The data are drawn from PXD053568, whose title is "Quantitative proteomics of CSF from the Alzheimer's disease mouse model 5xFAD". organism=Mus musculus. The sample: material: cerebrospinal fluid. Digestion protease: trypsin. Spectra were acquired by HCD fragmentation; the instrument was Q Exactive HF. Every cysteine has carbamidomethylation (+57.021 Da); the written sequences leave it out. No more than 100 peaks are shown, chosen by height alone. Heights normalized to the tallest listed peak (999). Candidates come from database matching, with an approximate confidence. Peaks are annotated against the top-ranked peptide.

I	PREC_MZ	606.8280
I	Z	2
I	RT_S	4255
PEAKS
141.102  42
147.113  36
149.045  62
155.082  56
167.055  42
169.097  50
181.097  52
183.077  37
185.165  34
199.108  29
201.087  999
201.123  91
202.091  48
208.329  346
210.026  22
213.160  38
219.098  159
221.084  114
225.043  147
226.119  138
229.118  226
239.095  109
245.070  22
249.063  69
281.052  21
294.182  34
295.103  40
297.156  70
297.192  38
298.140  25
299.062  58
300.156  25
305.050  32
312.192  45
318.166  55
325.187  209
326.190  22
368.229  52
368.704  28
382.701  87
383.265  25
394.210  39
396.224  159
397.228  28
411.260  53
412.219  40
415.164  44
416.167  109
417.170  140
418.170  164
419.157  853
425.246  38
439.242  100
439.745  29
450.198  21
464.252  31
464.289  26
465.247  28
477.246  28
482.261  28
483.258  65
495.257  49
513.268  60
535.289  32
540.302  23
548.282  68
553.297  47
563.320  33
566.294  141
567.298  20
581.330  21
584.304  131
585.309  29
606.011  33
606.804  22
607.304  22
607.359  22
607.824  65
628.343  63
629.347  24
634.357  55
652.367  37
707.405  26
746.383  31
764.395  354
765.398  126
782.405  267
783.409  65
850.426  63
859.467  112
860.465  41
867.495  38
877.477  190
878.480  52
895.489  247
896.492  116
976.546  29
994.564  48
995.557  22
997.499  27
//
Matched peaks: 201.09 (y2-H2O); 764.40 (b8-H2O); 782.41 (b8); 895.49 (b9); 325.19 (internal-PQV); 877.48 (b9-H2O); 396.22 (b4); 219.10 (y2); 566.29 (b6-H2O); 584.30 (b6); 765.40 (b8-H2O 13C); 896.49 (b9 13C); 297.16 (b3); 483.26 (b5); 783.41 (b8 13C); 513.27 (internal-PQVST); 318.17 (y3); 411.26 (internal-PTLV); 878.48 (b9-H2O 13C); 368.23 (a4); 169.10 (b2); 202.09 (y2-H2O 13C); 994.56 (b10); 312.19 (internal-PTL); 141.10 (a2); 412.22 (internal-PQVS); 867.50 (a9); 294.18 (internal-PTL-H2O); 976.55 (b10-H2O); 585.31 (b6 13C); 465.25 (b5-H2O); 397.23 (b4 13C); 300.16 (y3-H2O); 540.30 (internal-PTLVE); 326.19 (internal-PQV 13C); 567.30 (b6-H2O 13C)
Rank 1: APQVSTPTLVEA
Certainty: very high
Chemical formula: C53H89N13O19; Theoretical neutral mass: 1211.6398 Da; Backbone bonds with an ion: 8 of 11; Protein match: Albumin (Alb, P07724); Protein's organism: Mus musculus; Neutral mass: 1211.641 Da